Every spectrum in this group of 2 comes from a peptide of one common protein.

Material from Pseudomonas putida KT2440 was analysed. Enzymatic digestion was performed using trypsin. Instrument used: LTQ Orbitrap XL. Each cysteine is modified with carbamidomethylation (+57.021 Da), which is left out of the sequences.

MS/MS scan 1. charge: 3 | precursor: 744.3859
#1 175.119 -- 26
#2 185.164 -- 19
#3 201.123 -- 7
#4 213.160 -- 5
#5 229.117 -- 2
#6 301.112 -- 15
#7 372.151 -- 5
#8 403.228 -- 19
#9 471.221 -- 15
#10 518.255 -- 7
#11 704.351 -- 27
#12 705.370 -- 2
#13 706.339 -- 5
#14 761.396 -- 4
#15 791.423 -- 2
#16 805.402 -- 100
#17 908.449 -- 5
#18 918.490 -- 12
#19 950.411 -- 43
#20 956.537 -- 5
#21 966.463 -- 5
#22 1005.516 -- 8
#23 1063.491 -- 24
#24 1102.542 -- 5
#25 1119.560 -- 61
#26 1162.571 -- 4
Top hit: GGADAVSLINTINSITSVDLDR
Reliability: 0.99
Marked peaks:
175.119,y1
403.228,y3
518.255,y4
704.351,y6
805.402,y7
918.490,y8
1005.516,y9
1119.560,y10
301.112,b4
372.151,b5
471.221,b6
1102.542,y10-NH3
201.123,int SL
229.117,int DL

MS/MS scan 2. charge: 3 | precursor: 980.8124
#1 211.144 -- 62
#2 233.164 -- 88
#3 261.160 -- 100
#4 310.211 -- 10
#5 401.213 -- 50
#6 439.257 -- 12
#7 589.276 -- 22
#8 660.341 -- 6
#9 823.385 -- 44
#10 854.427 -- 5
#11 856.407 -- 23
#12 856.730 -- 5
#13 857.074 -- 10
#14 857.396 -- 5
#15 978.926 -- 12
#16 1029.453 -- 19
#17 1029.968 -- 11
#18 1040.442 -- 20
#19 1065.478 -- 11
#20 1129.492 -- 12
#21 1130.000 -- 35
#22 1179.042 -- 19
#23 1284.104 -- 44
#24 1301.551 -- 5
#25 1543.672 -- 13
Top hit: FILPLVEATGADGIELNFGCPHGMPER
Reliability: 0.99
Marked peaks:
401.213,y3
589.276,y5
823.385,y7
1040.442,y9
1301.551,y11
1543.672,y13
857.396,y15 2+
978.926,y18 2+
1029.453,y19 2+
1129.492,y21 2+
1179.042,y22 2+
1284.104,y24 2+
856.407,y24 3+
261.160,b2
233.164,a2
211.144,int LP
310.211,int PLV
439.257,int PLVE

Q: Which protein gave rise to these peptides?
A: dihydrouracil dehydrogenase (NAD(+)) (pydA, Q88FQ0).

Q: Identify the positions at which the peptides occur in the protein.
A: FILPLVEATGADGIELNFGCPHGMPER (118-144), GGADAVSLINTINSITSVDLDR (193-214).

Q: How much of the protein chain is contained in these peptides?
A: Residues covered: 49; residues in the protein: 424; coverage: 12%.